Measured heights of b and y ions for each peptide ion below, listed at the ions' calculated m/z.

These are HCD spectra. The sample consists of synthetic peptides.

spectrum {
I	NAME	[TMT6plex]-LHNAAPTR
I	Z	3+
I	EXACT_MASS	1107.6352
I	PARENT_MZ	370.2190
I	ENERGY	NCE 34
#m/e rel_int Annotation
175.119 26 y1
187.113 13 y3^2+
240.660 32 b2^2+
276.167 10 y2
297.682 100 b3^2+
333.200 23 b4^2+
343.254 50 b1
368.719 3 b5^2+
373.219 75 y3
444.257 34 y4
480.313 60 b2
515.294 22 y5
594.356 6 b3
629.337 9 y6
}

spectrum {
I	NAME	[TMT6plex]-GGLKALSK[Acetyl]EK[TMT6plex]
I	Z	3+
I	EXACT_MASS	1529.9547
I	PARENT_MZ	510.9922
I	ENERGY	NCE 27
#m/e rel_int Annotation
293.200 14 b4^2+
328.718 21 b5^2+
338.216 15 y3^2+
376.276 44 y1
381.732 26 y4^2+
385.260 16 b6^2+
428.776 5 b7^2+
438.274 9 y5^2+
457.297 4 b3
473.792 3 y6^2+
505.318 100 y2
513.829 6 b8^2+
578.350 5 b9^2+
585.392 21 b4
656.429 36 b5
675.424 26 y3
762.456 88 y4
769.513 15 b6
856.545 5 b7
875.540 9 y5
946.577 2 y6
}

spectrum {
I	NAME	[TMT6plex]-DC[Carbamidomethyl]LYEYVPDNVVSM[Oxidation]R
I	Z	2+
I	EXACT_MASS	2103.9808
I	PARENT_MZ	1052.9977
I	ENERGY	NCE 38
#m/e rel_int Annotation
175.119 45 y1
322.154 1 y2
345.197 100 b1
505.228 83 b2
607.323 1 y5
618.312 63 b3
721.366 6 y6
781.375 44 b4
910.418 87 b5
933.446 4 y8
1073.481 65 b6
1172.550 53 b7
1195.578 1 y10
1384.629 6 b9
1498.672 2 b10
1696.809 3 b12
}

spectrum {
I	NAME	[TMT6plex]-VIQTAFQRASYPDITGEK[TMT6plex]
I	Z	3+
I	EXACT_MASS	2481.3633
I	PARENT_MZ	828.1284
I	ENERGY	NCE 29
#m/e rel_int Annotation
329.239 100 b1
376.276 100 y1
776.472 100 y5
853.957 100 b13^2+
988.551 50 y7
1077.573 50 y17^2+
}

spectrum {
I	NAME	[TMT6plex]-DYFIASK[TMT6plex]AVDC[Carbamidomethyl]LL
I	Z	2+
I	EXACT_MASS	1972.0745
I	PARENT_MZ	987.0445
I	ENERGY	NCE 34
#m/e rel_int Annotation
345.197 54 b1
508.260 29 b2
642.374 29 b7^2+
655.329 46 b3
677.892 33 b8^2+
727.426 33 b9^2+
768.413 29 b4
784.940 100 b10^2+
839.450 21 b5
864.955 33 b11^2+
921.497 21 b12^2+
926.482 8 b6
1047.607 8 y7
1134.639 17 y8
1205.676 17 y9
1318.760 12 y10
1465.829 4 y11
}

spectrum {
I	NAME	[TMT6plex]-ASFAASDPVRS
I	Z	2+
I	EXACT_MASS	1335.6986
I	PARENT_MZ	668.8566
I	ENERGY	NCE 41
#m/e rel_int Annotation
262.151 4 y2
301.207 14 b1
388.239 13 b2
458.272 100 y4
535.308 12 b3
573.299 6 y5
606.345 18 b4
616.335 1 b10^2+
677.382 9 b5
764.414 4 b6
802.405 2 y8
879.441 33 b7
949.474 1 y9
1036.506 2 y10
}

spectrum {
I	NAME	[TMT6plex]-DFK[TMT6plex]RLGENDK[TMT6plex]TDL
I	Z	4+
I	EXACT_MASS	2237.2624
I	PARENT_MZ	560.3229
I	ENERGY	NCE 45
#m/e rel_int Annotation
132.102 22 y1
247.129 15 y2
335.880 9 b4^3+
345.197 100 b1
425.265 55 b3^2+
435.596 18 b7^3+
473.610 10 b8^3+
492.266 13 b2
503.316 14 b4^2+
511.952 82 b9^3+
632.031 9 y12^3+
652.890 13 b7^2+
705.434 28 y4
709.911 6 b8^2+
767.425 52 b9^2+
820.461 8 y5
934.504 6 y6
1120.568 6 y8
1233.652 5 y9
}

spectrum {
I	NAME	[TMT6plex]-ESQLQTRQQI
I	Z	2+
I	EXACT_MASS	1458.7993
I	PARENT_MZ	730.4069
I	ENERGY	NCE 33
#m/e rel_int Annotation
132.102 3 y1
260.160 11 y2
359.213 97 b1
388.219 11 y3
446.245 27 b2
536.801 84 b7^2+
544.320 11 y4
574.303 49 b3
600.830 43 b8^2+
645.368 22 y5
664.860 100 b9^2+
687.387 51 b4
773.426 30 y6
815.446 57 b5
886.510 19 y7
916.494 19 b6
1014.569 14 y8
1072.595 5 b7
1101.601 51 y9
}

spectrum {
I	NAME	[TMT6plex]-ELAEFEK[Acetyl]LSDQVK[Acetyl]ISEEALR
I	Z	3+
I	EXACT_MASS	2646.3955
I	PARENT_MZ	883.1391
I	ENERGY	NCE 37
#m/e rel_int Annotation
175.119 37 y1
288.203 10 y2
359.213 11 b1
359.240 13 y3
472.297 23 b2
488.283 20 y4
543.334 29 b3
559.800 13 b7^2+
616.342 11 b8^2+
617.325 14 y5
672.377 69 b4
704.357 82 y6
817.441 66 y7
819.445 45 b5
948.488 71 b6
987.547 100 y8
1086.615 37 y9
1118.593 58 b7
1214.674 24 y10
1231.677 15 b8
1329.701 17 y11
1416.733 29 y12
}

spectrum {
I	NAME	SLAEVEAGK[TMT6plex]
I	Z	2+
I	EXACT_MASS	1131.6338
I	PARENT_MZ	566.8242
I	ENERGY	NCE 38
#m/e rel_int Annotation
201.123 59 b2
272.160 36 b3
376.276 61 y1
401.203 18 b4
433.297 87 y2
504.334 81 y3
633.377 100 y4
732.445 44 y5
861.488 15 y6
932.525 7 y7
}